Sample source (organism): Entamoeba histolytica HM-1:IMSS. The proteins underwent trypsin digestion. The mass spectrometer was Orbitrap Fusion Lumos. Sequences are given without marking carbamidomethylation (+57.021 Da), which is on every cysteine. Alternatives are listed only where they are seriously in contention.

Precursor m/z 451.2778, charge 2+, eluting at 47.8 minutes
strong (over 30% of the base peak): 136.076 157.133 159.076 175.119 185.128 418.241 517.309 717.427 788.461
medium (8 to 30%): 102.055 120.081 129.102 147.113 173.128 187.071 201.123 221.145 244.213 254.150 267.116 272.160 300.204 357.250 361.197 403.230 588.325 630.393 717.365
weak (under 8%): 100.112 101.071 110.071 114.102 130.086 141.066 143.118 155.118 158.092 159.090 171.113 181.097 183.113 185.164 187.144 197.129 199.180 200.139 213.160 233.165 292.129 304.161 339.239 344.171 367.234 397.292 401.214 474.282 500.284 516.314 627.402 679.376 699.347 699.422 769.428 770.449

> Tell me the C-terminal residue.
Arginine, written R.

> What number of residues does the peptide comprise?
The peptide is 9 residues long.

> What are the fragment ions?
141.066 -> internal AS-H2O; 157.133 -> a2; 158.092 -> y1-NH3; 159.076 -> internal AS; 173.128 -> internal SL-CO; 175.119 -> y1; 183.113 -> internal SL-H2O; 185.128 -> b2; 185.164 -> internal LV-CO; 201.123 -> internal SL; 213.160 -> internal LV; 254.150 -> b3-H2O; 272.160 -> b3; 367.234 -> b4-H2O; 401.214 -> y4-NH3; 418.241 -> y4; 500.284 -> y5-NH3; 517.309 -> y5; 630.393 -> y6; 717.427 -> y7; 770.449 -> y8-H2O; 788.461 -> y8

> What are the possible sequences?
LASLVGSVR
Assignment confidence: very strong, 99%
Also possible: none found